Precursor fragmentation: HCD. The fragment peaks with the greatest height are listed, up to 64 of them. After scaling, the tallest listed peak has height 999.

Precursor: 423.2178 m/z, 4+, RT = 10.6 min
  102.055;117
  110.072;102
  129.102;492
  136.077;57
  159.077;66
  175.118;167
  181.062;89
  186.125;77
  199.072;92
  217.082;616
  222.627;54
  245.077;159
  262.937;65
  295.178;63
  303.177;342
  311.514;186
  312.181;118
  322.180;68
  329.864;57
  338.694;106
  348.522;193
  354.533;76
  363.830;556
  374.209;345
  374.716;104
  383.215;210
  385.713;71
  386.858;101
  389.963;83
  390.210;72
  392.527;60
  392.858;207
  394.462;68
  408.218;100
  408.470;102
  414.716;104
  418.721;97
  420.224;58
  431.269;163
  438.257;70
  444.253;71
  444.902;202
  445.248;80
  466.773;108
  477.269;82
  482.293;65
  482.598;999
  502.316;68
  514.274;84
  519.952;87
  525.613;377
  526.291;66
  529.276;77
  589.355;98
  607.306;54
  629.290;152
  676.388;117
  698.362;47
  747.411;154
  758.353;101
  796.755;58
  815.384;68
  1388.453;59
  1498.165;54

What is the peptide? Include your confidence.
DELRDEGKASSAKQR
Probability correct: 99%

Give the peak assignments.
m/z 482.598: y13+++
m/z 217.082: a2
m/z 525.613: y14+++
m/z 374.209: y7++
m/z 303.177: y2
m/z 444.902: y12+++
m/z 311.514: y9+++
m/z 175.118: y1
m/z 431.269: y3
m/z 245.077: b2
m/z 747.411: y7
m/z 629.290: b5
m/z 102.055: E immonium
m/z 466.773: y9++
m/z 338.694: y6++
m/z 418.721: precursor-H2O++++
m/z 186.125: GK internal
m/z 354.533: y10+++
m/z 438.257: y8++
m/z 394.462: y14++++
m/z 502.316: y4
m/z 159.077: AS internal
m/z 295.178: y5++